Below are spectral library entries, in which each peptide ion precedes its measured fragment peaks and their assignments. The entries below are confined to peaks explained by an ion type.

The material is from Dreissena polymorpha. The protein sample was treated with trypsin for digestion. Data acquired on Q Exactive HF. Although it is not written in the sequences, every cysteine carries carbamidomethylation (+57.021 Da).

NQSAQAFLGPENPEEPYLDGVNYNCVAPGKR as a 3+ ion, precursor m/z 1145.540
243.110 59 b2+
312.131 11 b3-H2O+
330.141 9 b3+
341.146 31 int(PEN)
356.146 23 int(PEE)
383.167 20 b4-H2O+
398.167 11 int(GPEN)
457.289 75 y4+
489.235 9 int(PYLD)
528.326 38 y5+
583.250 19 b6-NH3+
600.281 22 b6+
696.286 17 int(PENPEE)
729.347 10 int(PEEPYL)
747.347 9 b7+
901.475 19 y8+
911.944 20 y16++
1064.531 11 y9+
1089.512 18 y19++
1178.576 47 y10+
1259.566 8 y22++
1288.089 11 y23++
1334.660 82 y12+
1449.701 45 y13+
1562.771 22 y14+
1805.863 10 y16-NH3+
1822.895 100 y16+
1951.938 10 y17+
2178.034 23 y19+
Confidence in the match: 99%

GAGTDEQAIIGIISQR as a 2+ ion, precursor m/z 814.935
129.066 8 b2+
141.066 8 int(GT-H2O)
159.076 9 int(GT)
175.119 23 y1+
186.087 7 b3+
245.076 7 int(DE)
269.122 8 b4-H2O+
287.134 9 b4+
373.133 7 int(DEQ)
373.183 6 y3-NH3+
384.151 12 b5-H2O+
390.210 28 y3+
402.160 7 b5+
503.293 35 y4+
513.194 11 b6-H2O+
531.207 7 b6+
616.379 14 y5+
641.256 8 b7-H2O+
673.400 100 y6+
712.288 12 b8-H2O+
730.301 8 b8+
786.487 98 y7+
825.373 6 b9-H2O+
899.569 68 y8+
970.605 74 y9+
1081.638 11 y10-NH3+
1098.665 37 y10+
1227.706 23 y11+
1342.733 19 y12+
Confidence in the match: 99%

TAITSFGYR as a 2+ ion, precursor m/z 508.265
74.061 7 a1+
86.097 100 immonium L/I
120.081 19 immonium F
136.076 19 immonium Y
145.097 29 a2+
173.092 20 b2+
175.119 13 y1+
187.144 11 int(IT-CO)
215.139 7 int(IT)
542.271 5 y4+
629.305 15 y5+
730.351 30 y6+
843.440 16 y7+
Confidence in the match: 99%

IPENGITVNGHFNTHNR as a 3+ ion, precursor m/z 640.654
175.119 100 y1+
183.149 24 a2+
426.223 24 y3+
527.271 27 y4+
548.759 25 y9++
598.297 27 y10++
624.287 27 y5-NH3+
648.814 57 y11++
733.872 27 y13++
788.385 96 y6+
790.892 46 y14++
846.419 29 y15-H2O++
925.441 33 y7+
982.462 52 y8+
1096.507 79 y9+
1195.578 26 y10+
1296.622 48 y11+
Confidence in the match: 99%

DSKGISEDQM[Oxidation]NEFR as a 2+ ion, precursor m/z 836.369
175.119 32 y1+
216.135 20 int(SK)
313.151 14 b3-H2O+
322.188 30 y2+
331.162 11 b3+
370.171 34 b4-H2O+
388.183 51 b4+
473.273 19 a5+
483.256 12 b5-H2O+
501.267 19 b5+
746.852 13 y13-CH4SO++
776.369 29 y6-CH4SO+
778.856 10 y13++
804.367 21 prec-CH4SO++
840.364 23 y6+
955.393 12 y7+
1020.437 16 y8-CH4SO+
1084.436 12 y8+
1107.472 100 b10+
1171.469 56 y9+
1277.576 67 y11-CH4SO+
1284.558 13 y10+
1341.571 32 y11+
Confidence in the match: 99%